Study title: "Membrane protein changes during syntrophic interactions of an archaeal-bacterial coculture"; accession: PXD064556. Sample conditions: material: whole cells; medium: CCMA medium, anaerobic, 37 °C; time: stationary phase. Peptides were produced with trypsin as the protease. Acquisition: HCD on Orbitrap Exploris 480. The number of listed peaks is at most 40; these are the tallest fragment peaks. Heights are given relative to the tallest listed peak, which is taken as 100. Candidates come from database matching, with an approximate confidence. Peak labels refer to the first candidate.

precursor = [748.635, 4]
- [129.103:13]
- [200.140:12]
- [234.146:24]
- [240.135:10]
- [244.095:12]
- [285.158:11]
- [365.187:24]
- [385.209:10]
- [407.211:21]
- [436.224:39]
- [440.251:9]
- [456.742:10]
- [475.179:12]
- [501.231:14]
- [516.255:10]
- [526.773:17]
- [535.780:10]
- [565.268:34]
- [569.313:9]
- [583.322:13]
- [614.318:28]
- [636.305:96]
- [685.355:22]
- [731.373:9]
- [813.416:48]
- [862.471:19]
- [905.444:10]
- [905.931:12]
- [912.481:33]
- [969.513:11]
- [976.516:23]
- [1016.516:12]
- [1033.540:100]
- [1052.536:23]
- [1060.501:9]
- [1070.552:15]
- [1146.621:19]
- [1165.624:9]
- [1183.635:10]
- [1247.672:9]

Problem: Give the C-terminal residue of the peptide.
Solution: Lysine (K)

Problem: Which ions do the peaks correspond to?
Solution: 1033.540 = y10; 636.305 = y6; 813.416 = b7; 436.224 = y4; 565.268 = y5; 912.481 = b8; 614.318 = b5; 234.146 = y2; 365.187 = y3; 1052.536 = b10-18; 976.516 = y9; 685.355 = b6; 407.211 = b7^2+; 862.471 = y8; 1146.621 = y11; 526.773 = b10-18^2+; 1070.552 = b10; 501.231 = b4; 129.103 = y1-18; 583.322 = b11-18^2+; 1016.516 = y10-17; 244.095 = b2; 969.513 = b9; 285.158 = int(QVG); 456.742 = b8^2+; 535.780 = b10^2+; 385.209 = int(IAEA); 1183.635 = b11; 1165.624 = b11-18; 1247.672 = y12; 731.373 = y7-18

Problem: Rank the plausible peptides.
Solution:
* DQKEIAQVGTISANSDSTIGNIIAEAMSK, very high

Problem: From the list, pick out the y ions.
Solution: y2, y3, y4, y5, y6, y8, y9, y10, y11 and y12.